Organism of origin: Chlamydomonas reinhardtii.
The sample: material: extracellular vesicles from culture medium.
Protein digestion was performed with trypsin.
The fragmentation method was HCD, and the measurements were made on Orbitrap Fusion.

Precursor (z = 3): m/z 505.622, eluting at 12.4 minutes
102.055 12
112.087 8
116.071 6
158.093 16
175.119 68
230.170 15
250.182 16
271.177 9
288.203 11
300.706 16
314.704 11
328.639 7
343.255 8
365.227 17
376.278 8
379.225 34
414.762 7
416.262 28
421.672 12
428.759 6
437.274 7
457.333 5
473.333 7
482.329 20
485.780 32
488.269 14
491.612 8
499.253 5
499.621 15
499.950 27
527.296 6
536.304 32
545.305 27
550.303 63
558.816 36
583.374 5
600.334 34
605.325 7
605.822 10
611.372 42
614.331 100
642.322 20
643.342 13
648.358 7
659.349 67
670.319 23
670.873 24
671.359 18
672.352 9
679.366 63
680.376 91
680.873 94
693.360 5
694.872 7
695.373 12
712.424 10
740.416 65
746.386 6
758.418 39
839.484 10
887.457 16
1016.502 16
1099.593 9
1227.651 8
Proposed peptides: {"(+229.16)-LREEVNEQIR": 0.99}
Explained intensity: 59%
Cleavages seen: 9 of 9
Precursor neutral mass: 1513.844 Da
Order taken from the database: none
Assignments: 102.055 Imm-E, 112.087 Imm-R-NH3, 158.093 y1-NH3+, 175.119 y1+, 230.170 tag ion, 250.182 b2++, 271.177 y2-NH3+, 288.203 y2+, 314.704 b3++, 343.255 b1+, 379.225 b4++, 416.262 y3+, 428.759 b5++, 482.329 b2-NH3+, 485.780 b6++, 499.621 parent-H2O+++, 499.950 parent-NH3+++, 527.296 y4-H2O+, 545.305 y4+, 550.303 b7++, 605.325 b8-H2O++, 605.822 b8-NH3++, 611.372 b3-NH3+, 614.331 b8++, 642.322 y5-NH3+, 659.349 y5+, 670.873 b9++, 740.416 b4-NH3+, 758.418 y6+, 839.484 b5-NH3+, 887.457 y7+, 1016.502 y8+, 1099.593 b7+, 1227.651 b8+